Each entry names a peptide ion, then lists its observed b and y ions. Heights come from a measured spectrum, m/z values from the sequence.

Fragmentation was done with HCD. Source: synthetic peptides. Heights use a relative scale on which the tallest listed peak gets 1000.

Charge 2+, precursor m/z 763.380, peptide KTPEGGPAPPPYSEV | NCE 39
	pic 118.086 / 128 = y1
	pic 230.150 / 64 = b2
	pic 247.129 / 37 = y2
	pic 327.203 / 29 = b3
	pic 334.174 / 114 = b7^2+
	pic 369.693 / 91 = b8^2+
	pic 418.219 / 276 = b9^2+
	pic 466.745 / 174 = b10^2+
	pic 497.224 / 27 = y4
	pic 513.267 / 35 = b5
	pic 515.272 / 61 = b11^2+
	pic 570.288 / 125 = b6
	pic 594.277 / 220 = y5
	pic 667.341 / 28 = b7
	pic 691.330 / 834 = y6
	pic 738.378 / 1000 = b8
	pic 788.383 / 384 = y7
	pic 835.431 / 159 = b9
	pic 932.484 / 54 = b10
	pic 1192.600 / 42 = b12

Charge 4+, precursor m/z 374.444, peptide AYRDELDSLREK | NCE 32
	pic 147.113 / 203 = y1
	pic 253.622 / 19 = b4^2+
	pic 273.174 / 103 = y4^2+
	pic 276.155 / 28 = y2
	pic 316.690 / 684 = y5^2+
	pic 374.203 / 412 = y6^2+
	pic 391.209 / 26 = b3
	pic 420.890 / 120 = y10^3+
	pic 430.745 / 78 = y7^2+
	pic 432.257 / 402 = y3
	pic 475.244 / 185 = y11^3+
	pic 506.236 / 137 = b4
	pic 545.341 / 490 = y4
	pic 632.373 / 1000 = y5
	pic 635.278 / 228 = b5
	pic 712.362 / 25 = y11^2+
	pic 747.400 / 986 = y6
	pic 860.484 / 60 = y7

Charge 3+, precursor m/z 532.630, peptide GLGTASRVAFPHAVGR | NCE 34
	pic 171.113 / 134 = b2
	pic 175.119 / 90 = y1
	pic 228.134 / 50 = b3
	pic 232.140 / 80 = y2
	pic 270.156 / 88 = y5^2+
	pic 318.682 / 199 = y6^2+
	pic 329.182 / 9 = b4
	pic 331.209 / 68 = y3
	pic 371.714 / 8 = b8^2+
	pic 392.217 / 18 = y7^2+
	pic 402.246 / 249 = y4
	pic 407.233 / 15 = b9^2+
	pic 477.269 / 10 = y9^2+
	pic 529.293 / 14 = b11^2+
	pic 539.305 / 178 = y5
	pic 555.320 / 17 = y10^2+
	pic 597.823 / 20 = b12^2+
	pic 598.836 / 79 = y11^2+
	pic 633.341 / 20 = b13^2+
	pic 634.355 / 163 = y12^2+
	pic 636.358 / 223 = y6
	pic 643.352 / 50 = b7
	pic 684.878 / 150 = y13^2+
	pic 713.389 / 1000 = y14^2+
	pic 742.421 / 20 = b8
	pic 783.426 / 38 = y7
	pic 813.458 / 84 = b9
	pic 854.463 / 31 = y8
	pic 953.532 / 16 = y9
	pic 960.526 / 141 = b10

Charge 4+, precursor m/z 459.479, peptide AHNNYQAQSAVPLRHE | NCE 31
	pic 148.060 / 75 = y1
	pic 209.103 / 201 = b2
	pic 219.098 / 5 = b4^2+
	pic 285.119 / 52 = y2
	pic 300.630 / 123 = b5^2+
	pic 303.503 / 7 = y8^3+
	pic 323.146 / 125 = b3
	pic 326.182 / 500 = y5^2+
	pic 364.659 / 53 = b6^2+
	pic 369.868 / 4 = y10^3+
	pic 375.716 / 80 = y6^2+
	pic 400.178 / 39 = b7^2+
	pic 411.235 / 19 = y7^2+
	pic 437.189 / 456 = b4
	pic 441.220 / 59 = y3
	pic 454.751 / 134 = y8^2+
	pic 464.207 / 7 = b8^2+
	pic 507.723 / 6 = b9^2+
	pic 518.780 / 46 = y9^2+
	pic 554.299 / 143 = y10^2+
	pic 554.305 / 143 = y4
	pic 600.253 / 229 = b5
	pic 651.357 / 1000 = y5
	pic 728.311 / 76 = b6
	pic 750.426 / 92 = y6
	pic 799.348 / 30 = b7
	pic 821.463 / 65 = y7
	pic 908.495 / 132 = y8
	pic 1036.553 / 9 = y9

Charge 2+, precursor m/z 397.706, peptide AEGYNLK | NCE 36
	pic 147.113 / 839 = y1
	pic 201.087 / 575 = b2
	pic 258.108 / 47 = b3
	pic 260.197 / 1000 = y2
	pic 269.155 / 15 = y4^2+
	pic 297.666 / 7 = y5^2+
	pic 374.240 / 598 = y3
	pic 537.303 / 152 = y4
	pic 594.325 / 586 = y5
	pic 723.367 / 96 = y6

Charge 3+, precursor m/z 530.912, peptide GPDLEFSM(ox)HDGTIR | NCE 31
	pic 155.081 / 582 = b2
	pic 175.119 / 292 = y1
	pic 270.108 / 894 = b3
	pic 288.203 / 48 = y2
	pic 349.683 / 172 = y6^2+
	pic 383.193 / 89 = b4
	pic 423.200 / 117 = y7^2+
	pic 466.716 / 473 = y8^2+
	pic 512.235 / 507 = b5
	pic 540.251 / 764 = y9^2+
	pic 561.299 / 377 = y5
	pic 604.772 / 599 = y10^2+
	pic 661.314 / 673 = y11^2+
	pic 698.358 / 287 = y6
	pic 718.827 / 1000 = y12^2+
	pic 932.425 / 136 = y8